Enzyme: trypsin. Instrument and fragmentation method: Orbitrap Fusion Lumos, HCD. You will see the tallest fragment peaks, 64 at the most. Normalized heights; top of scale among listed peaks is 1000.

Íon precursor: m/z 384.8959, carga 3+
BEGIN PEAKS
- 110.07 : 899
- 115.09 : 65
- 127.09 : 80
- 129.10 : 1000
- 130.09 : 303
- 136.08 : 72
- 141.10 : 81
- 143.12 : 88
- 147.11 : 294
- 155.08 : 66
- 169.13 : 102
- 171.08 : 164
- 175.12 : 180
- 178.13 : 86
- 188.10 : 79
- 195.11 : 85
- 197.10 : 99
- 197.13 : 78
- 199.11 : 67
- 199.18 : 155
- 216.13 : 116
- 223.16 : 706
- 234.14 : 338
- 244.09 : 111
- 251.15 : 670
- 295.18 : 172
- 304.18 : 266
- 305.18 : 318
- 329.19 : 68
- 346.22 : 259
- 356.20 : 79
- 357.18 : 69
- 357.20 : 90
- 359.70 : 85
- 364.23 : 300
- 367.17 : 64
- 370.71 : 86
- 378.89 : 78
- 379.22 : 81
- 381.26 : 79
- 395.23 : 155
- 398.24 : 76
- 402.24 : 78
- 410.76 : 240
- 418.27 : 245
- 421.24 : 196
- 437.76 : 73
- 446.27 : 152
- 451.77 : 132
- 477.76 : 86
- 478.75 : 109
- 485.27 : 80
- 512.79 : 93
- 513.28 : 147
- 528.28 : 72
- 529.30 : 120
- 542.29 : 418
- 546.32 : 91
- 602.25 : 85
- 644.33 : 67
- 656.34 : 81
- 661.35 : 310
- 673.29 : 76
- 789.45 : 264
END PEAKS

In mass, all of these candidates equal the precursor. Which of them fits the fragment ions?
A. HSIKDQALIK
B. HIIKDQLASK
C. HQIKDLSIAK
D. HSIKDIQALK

Candidate B, HIIKDQLASK. Matched ions (b and y): 1 for A, 12 for B, 2 for C and 1 for D.

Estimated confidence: firm
Assignments:
- 147.11: y1
- 234.14: y2
- 305.18: y3
- 418.27: y4
- 546.32: y5
- 661.35: y6
- 789.45: y7
- 395.23: y7 2+
- 451.77: y8 2+
- 251.15: b2
- 364.23: b3
- 304.18: b5 2+
- 129.10: y1-H2O
- 130.09: y1-NH3
- 216.13: y2-H2O
- 529.30: y5-NH3
- 346.22: b3-H2O
- 295.18: b5-H2O 2+
- 359.70: b6-NH3 2+
- 223.16: a2
- 378.89: precursor-H2O 3+
- 379.22: precursor-NH3 3+
- 244.09: int(DQ)
- 357.18: int(DQL)
- 485.27: int(IKDQ)
- 110.07: immonium H